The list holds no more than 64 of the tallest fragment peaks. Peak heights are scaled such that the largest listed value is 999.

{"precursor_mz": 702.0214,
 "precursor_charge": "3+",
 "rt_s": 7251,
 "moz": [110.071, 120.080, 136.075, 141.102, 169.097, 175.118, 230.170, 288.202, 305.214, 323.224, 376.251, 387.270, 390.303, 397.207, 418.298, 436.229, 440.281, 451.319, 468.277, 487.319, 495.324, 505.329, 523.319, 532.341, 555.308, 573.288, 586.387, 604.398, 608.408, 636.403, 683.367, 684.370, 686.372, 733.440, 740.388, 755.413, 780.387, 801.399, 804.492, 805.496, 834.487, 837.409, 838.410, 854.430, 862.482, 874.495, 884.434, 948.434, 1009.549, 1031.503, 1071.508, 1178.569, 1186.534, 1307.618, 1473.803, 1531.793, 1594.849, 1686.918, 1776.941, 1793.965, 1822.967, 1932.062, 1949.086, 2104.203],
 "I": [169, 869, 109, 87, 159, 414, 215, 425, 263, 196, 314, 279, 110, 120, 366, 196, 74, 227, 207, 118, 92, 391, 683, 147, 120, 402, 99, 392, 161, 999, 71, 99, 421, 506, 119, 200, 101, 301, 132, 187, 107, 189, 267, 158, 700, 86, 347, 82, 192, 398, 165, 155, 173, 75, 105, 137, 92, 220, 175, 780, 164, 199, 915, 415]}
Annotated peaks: 175.118 -> y1; 436.229 -> y3; 573.288 -> y4; 686.372 -> y5; 801.399 -> y6; 948.434 -> y7; 418.298 -> b1; 505.329 -> b2; 604.398 -> b3; 733.440 -> b4; 862.482 -> b5; 1009.549 -> b6; 884.434 -> y7-CH4SO; 1031.503 -> y8-CH4SO; 1178.569 -> y9-CH4SO; 1307.618 -> y10-CH4SO; 487.319 -> b2-H2O; 586.387 -> b3-H2O; 390.303 -> a1; 834.487 -> a5; 110.071 -> immonium H; 120.080 -> immonium F; 305.214 -> intact tag
ID: (+304.21)-LSVEEFFM(+15.99)DLHNFR
Chance of being right: 99%
Mods: a TMTpro tag on the N-terminus and oxidation on M8
Elemental formula: C90[13C]7H143N21[15N]2O27S
Precursor mass error: +0.2 ppm
Bonds covered: 12 of 13
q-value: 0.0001
Source protein: Protein diaphanous homolog 1 (Diaph1, O08808)
Precursor neutral mass: 2103.042 Da
Likely also present: (+304.21)-AFIPAIDSFGFETDLR (3+, m/z 701.71): 288.202 -> y2; 523.319 -> b2; 636.403 -> b3; 780.387 -> y6; 804.492 -> b5; 837.409 -> y7; 1071.508 -> y9; 1186.534 -> y10

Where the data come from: The sample was sourced from Mus musculus. Sample details: material: chondrocytes; extract: total protein (unenriched); fraction: 11. Proteolytic enzyme: trypsin. Data were collected on Orbitrap Fusion Lumos.